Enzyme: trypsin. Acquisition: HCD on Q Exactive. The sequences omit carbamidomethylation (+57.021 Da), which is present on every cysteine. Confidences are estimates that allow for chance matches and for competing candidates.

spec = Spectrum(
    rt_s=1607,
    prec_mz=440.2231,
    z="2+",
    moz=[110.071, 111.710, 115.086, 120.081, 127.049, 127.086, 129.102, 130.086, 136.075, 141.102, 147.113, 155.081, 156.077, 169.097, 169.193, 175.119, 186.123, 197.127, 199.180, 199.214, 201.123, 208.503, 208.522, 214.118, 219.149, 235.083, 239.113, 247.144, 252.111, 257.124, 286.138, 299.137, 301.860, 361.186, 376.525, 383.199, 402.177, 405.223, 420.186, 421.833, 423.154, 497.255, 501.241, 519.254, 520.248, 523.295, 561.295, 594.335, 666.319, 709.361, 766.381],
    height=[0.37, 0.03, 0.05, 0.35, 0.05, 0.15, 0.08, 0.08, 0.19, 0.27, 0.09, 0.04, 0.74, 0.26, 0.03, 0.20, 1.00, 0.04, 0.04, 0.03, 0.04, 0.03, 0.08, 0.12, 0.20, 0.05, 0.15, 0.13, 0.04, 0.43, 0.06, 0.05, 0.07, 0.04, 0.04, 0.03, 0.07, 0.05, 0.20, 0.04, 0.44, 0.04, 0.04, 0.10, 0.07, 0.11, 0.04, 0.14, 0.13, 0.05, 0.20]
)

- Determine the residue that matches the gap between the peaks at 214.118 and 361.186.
  The gap amounts to 147.068; the matching residue is phenylalanine (F) at residue mass 147.068.

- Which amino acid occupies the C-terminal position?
  Histidine (H).

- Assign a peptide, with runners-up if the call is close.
  - NVFVYTH: very strong

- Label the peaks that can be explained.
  {"110.071": "H immonium", "120.081": "F immonium", "136.075": "Y immonium", "156.077": "y1", "186.123": "a2", "214.118": "b2", "219.149": "internal VF-CO", "239.113": "y2-H2O", "247.144": "internal VF", "257.124": "y2", "361.186": "b3", "383.199": "y6++", "402.177": "y3-H2O", "420.186": "y3", "501.241": "y4-H2O", "519.254": "y4", "666.319": "y5"}